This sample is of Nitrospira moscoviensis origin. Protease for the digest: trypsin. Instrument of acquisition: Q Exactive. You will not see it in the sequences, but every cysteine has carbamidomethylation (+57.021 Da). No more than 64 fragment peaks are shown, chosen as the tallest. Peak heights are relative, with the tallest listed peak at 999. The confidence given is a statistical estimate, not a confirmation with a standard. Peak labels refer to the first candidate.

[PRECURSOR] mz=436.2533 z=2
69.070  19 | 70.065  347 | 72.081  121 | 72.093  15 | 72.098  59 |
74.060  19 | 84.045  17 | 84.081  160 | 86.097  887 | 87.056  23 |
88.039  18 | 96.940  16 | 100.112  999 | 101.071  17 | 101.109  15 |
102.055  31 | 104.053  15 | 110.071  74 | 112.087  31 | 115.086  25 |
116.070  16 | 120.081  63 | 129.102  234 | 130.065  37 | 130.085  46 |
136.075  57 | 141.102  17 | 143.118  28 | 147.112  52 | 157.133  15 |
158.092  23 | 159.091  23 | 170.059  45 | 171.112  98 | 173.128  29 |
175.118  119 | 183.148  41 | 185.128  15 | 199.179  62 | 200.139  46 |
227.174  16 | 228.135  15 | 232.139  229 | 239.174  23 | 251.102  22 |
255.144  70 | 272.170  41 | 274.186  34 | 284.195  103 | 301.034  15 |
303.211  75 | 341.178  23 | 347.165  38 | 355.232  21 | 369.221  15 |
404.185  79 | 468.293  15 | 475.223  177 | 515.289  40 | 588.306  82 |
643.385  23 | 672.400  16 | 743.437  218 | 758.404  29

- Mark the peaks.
  86.097 imm(L/I); 112.087 imm(R-NH3); 143.118 a2; 158.092 y1-NH3; 171.112 b2; 175.118 y1; 232.139 y2; 284.195 b3; 347.165 y3; 355.232 int(GLIA); 404.185 y4; 475.223 y5; 588.306 y6; 758.404 y8

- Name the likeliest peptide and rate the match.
  IGLIAGN[+0.9840]GR, 99%

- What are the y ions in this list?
  y1, y2, y3, y4, y5, y6 and y8.